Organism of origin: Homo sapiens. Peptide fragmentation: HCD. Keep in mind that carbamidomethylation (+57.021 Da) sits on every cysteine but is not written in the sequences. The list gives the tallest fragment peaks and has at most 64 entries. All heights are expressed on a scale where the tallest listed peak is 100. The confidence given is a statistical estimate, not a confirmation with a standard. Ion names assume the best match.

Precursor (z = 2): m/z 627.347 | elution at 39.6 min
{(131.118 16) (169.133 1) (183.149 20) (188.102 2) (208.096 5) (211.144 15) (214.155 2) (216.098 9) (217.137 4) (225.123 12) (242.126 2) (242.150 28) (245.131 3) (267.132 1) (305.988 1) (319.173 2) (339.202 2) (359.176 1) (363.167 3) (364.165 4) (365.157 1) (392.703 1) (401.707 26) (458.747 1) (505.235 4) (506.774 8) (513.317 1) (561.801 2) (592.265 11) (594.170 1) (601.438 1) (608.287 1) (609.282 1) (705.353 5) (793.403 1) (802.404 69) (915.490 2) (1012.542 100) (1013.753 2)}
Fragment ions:
183.15  internal PL-28
211.14  internal PL
214.16  a2
225.12  b2-17
242.15  b2
319.17  y3
339.20  b3
392.70  y8-18^2
401.71  y8^2
505.24  y5
506.77  y10^2
561.80  y11-18^2
592.27  y6
705.35  y7
802.40  y8
915.49  y9
1012.54  y10
Best candidate: LQPLPLSGEGSR
Match confidence: 0.99
Elemental formula: C54H92N16O18; Theoretical neutral mass: 1252.6776 Da; Intensity explained: 83%; Cleavages seen: 7 of 11; Source protein: Zinc finger and BTB domain-containing protein 42 (ZBTB42, B2RXF5); Taxon: Homo sapiens